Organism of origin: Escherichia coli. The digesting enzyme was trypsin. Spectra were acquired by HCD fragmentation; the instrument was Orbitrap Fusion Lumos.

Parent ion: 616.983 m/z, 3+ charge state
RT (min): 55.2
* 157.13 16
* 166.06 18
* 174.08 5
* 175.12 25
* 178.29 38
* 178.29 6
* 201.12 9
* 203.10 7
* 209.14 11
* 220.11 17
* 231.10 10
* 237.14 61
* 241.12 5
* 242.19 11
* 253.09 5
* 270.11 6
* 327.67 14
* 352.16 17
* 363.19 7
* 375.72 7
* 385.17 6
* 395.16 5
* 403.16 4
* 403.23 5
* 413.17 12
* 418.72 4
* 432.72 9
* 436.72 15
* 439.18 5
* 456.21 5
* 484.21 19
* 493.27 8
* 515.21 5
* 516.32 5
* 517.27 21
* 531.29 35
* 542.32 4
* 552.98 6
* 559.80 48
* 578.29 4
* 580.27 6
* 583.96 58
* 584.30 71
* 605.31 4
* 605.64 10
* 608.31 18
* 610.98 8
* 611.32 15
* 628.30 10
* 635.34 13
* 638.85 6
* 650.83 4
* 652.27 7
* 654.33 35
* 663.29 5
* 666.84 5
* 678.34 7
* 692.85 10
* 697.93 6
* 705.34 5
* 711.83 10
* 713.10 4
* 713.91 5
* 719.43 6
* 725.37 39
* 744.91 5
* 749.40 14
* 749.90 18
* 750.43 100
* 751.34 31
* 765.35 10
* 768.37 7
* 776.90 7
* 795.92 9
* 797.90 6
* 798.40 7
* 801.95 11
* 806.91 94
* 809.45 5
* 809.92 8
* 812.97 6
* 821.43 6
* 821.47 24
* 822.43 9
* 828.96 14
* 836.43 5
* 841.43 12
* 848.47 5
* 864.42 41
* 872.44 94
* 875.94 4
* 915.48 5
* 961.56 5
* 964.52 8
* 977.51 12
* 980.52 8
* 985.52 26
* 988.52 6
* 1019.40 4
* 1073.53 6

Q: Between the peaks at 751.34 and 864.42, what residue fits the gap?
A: Between the peaks lies a gap of 113.08, matching leucine or isoleucine (L/I), for which the residue mass is 113.08.

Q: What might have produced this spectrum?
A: VHDLDGNLIFAHNLDR, probability 99%

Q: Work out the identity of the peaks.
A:
- 806.91: y14 2+
- 872.44: y7
- 584.30: y15 3+ isotope
- 237.14: b2
- 583.96: y15 3+
- 864.42: b8
- 725.37: y6
- 654.33: y5
- 751.34: b7
- 985.52: y8
- 175.12: y1
- 517.27: y4
- 749.90: y13 2+ isotope
- 352.16: b3
- 611.32: p-H2O 3+ isotope
- 436.72: y7 2+
- 749.40: y13 2+
- 327.67: y5 2+
- 635.34: y11 2+
- 977.51: b9
- 209.14: a2
- 692.85: y12 2+
- 432.72: b8 2+
- 610.98: p-H2O 3+
- 493.27: y8 2+
- 798.40: y14-NH3 2+
- 363.19: y6 2+
- 580.27: b5
- 797.90: y14-H2O 2+
- 836.43: a8
- 253.09: int. HD
- 666.84: b12 2+
- 403.23: y3